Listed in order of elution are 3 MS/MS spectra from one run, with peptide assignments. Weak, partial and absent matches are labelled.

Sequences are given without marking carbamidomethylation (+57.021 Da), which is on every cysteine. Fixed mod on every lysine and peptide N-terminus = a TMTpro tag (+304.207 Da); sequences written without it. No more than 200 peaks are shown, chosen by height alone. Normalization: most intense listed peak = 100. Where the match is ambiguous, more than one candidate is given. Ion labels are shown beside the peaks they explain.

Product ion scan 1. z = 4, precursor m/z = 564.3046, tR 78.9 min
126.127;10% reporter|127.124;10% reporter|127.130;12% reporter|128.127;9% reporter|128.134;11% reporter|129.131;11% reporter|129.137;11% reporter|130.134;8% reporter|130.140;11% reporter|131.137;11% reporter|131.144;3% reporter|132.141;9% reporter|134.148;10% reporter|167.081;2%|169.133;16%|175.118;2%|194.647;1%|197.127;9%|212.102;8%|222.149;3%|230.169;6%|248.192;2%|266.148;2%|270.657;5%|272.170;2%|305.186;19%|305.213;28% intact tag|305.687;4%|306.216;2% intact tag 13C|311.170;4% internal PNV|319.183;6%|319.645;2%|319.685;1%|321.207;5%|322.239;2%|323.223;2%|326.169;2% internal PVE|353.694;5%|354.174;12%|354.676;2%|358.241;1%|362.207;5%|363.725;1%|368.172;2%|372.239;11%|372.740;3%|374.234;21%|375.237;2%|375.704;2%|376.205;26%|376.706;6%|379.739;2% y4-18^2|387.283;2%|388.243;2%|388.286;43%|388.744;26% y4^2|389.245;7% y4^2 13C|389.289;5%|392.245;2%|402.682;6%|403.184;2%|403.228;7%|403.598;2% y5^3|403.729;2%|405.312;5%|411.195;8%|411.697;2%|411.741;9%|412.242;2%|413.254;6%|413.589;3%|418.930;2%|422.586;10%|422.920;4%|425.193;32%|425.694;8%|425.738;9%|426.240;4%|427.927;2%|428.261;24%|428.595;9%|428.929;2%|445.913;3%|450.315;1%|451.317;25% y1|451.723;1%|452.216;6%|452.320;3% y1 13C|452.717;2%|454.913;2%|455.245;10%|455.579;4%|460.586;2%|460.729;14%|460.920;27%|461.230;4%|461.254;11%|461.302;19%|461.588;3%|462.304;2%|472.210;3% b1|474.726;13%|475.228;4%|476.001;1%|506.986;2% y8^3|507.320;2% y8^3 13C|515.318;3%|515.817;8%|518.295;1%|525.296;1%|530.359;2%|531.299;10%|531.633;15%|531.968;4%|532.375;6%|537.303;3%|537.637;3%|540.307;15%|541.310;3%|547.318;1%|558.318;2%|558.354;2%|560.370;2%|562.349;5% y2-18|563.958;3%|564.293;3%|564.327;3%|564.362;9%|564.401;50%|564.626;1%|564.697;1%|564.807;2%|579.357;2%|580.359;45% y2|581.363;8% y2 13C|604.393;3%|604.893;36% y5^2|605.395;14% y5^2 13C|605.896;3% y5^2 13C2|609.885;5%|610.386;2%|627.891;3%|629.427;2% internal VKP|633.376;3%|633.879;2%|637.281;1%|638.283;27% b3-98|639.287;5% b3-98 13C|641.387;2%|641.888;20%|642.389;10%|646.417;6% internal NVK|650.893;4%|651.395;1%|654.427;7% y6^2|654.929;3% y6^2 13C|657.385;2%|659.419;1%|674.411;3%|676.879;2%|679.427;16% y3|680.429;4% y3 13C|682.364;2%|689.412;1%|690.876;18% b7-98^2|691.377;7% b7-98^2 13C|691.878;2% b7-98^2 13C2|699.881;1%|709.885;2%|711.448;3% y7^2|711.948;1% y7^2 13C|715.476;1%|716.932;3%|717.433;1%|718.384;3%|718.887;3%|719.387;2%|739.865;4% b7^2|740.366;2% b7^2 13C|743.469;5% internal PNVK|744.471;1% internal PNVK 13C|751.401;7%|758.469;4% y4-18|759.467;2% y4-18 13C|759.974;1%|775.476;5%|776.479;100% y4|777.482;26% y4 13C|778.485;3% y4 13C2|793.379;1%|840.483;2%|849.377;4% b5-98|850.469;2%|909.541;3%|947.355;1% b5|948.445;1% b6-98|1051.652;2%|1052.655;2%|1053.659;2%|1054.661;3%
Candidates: {"S[Phospho]PS[Phospho]PNVKPVEK": "firm"}
Precursor mass error: -4.4 ppm; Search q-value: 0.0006

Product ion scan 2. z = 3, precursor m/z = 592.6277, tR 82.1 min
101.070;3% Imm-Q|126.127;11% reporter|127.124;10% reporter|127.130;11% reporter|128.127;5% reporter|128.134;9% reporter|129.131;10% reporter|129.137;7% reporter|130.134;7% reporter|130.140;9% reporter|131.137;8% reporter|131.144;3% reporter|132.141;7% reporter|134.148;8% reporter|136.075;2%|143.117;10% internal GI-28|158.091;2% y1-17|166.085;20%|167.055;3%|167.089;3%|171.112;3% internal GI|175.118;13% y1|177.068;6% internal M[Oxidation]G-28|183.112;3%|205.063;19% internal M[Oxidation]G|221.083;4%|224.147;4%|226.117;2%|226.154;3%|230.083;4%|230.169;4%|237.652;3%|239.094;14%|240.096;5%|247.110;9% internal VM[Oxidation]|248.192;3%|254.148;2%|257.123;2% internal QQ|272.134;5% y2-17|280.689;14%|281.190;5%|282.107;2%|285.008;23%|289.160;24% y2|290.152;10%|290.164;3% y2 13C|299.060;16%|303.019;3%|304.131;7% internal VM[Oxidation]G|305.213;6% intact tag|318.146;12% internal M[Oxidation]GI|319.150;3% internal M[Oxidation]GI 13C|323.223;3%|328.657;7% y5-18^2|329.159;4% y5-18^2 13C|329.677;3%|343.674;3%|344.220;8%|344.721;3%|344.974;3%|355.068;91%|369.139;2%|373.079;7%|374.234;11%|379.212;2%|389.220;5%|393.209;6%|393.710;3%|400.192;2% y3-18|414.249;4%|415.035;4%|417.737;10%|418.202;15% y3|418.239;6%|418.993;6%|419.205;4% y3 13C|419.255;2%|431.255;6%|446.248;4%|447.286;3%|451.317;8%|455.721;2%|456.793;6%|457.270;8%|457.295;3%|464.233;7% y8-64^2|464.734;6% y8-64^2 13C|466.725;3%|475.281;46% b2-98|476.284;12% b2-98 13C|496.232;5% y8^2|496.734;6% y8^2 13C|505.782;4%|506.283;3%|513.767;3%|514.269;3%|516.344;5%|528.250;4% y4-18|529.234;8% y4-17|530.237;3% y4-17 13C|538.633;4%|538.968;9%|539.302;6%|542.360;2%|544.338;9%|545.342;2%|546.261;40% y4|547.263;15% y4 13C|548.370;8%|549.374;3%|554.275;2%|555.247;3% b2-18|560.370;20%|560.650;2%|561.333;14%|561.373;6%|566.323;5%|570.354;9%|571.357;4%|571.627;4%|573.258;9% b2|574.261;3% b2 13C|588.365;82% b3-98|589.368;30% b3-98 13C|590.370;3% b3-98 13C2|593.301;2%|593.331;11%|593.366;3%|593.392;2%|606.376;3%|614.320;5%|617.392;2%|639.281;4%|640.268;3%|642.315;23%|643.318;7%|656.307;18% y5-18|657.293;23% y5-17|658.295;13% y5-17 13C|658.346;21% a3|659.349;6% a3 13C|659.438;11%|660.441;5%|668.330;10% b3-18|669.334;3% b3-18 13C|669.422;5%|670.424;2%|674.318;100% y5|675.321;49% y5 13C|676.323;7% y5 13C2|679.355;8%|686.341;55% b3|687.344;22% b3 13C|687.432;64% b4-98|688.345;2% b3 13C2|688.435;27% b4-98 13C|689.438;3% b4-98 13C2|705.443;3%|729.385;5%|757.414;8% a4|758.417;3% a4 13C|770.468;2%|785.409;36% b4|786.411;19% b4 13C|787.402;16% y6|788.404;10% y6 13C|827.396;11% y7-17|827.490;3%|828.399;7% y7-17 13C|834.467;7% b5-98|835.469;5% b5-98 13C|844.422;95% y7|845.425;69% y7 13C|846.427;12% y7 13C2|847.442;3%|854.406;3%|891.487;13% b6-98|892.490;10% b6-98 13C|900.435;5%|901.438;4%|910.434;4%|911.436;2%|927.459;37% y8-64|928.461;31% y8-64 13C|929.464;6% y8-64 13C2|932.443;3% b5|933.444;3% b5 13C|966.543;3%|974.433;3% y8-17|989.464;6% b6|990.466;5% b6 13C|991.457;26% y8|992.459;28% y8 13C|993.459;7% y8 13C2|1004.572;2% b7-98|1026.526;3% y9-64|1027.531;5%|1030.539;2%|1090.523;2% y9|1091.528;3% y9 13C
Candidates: {"S[Phospho]TLVM[Oxidation]GIQQENR": "good"}
Precursor mass error: +0.2 ppm; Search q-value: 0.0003

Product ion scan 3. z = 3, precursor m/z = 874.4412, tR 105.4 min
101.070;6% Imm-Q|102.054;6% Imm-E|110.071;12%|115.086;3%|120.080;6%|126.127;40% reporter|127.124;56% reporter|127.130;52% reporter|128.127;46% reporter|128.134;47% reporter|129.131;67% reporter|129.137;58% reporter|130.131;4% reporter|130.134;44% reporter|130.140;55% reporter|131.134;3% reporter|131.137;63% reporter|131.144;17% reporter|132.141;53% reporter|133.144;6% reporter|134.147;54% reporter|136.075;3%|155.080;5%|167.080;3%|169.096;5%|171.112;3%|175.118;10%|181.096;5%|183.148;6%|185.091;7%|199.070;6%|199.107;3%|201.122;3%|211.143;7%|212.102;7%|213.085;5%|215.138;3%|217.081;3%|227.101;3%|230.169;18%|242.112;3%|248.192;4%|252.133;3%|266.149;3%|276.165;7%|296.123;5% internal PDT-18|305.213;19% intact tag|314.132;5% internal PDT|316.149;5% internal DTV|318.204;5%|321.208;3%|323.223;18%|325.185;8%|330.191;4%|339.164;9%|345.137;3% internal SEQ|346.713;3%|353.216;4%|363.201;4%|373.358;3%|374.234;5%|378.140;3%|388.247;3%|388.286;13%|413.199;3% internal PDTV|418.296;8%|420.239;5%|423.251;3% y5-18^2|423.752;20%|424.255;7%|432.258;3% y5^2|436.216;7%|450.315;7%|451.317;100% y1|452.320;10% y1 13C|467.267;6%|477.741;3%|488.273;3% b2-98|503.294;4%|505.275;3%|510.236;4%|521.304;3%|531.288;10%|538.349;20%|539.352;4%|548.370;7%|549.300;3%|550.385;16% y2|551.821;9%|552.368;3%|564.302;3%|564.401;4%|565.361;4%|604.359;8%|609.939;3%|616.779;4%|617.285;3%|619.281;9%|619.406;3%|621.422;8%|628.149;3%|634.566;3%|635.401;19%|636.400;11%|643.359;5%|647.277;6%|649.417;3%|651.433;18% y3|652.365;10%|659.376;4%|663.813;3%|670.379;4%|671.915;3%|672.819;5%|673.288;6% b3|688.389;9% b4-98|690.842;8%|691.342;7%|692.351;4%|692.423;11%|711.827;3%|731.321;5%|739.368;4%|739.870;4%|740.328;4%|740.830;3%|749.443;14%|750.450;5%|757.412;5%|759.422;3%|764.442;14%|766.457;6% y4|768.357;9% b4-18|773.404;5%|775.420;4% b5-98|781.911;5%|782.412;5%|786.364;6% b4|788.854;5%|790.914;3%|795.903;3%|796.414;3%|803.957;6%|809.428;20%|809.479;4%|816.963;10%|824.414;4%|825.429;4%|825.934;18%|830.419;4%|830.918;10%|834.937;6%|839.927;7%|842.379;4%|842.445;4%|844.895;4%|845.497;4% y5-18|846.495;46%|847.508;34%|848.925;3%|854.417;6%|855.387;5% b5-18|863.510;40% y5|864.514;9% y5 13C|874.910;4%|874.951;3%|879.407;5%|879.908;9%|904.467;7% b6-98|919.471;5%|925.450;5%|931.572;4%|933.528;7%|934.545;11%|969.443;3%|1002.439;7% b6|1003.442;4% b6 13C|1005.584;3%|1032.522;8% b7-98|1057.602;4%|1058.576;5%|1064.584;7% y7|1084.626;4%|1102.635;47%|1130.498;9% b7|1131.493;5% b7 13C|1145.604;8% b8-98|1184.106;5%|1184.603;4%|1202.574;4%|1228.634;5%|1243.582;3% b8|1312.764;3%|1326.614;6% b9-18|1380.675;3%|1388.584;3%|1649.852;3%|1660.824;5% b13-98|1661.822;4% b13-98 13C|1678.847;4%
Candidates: {"S[Phospho]NSLSEQLTVNSNPDTVK": "fair", "SNS[Phospho]LSEQLTVNSNPDTVK": "speculative"}
The doubt is over which residue is modified.

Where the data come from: TMT-labelled peptides enriched for phosphopeptides (pS/pT/pY), fractionated, analysed by LC-MS with a 180 min gradient. Sample conditions: fraction: 6. Cleaved with trypsin. Peptides were fragmented with HCD.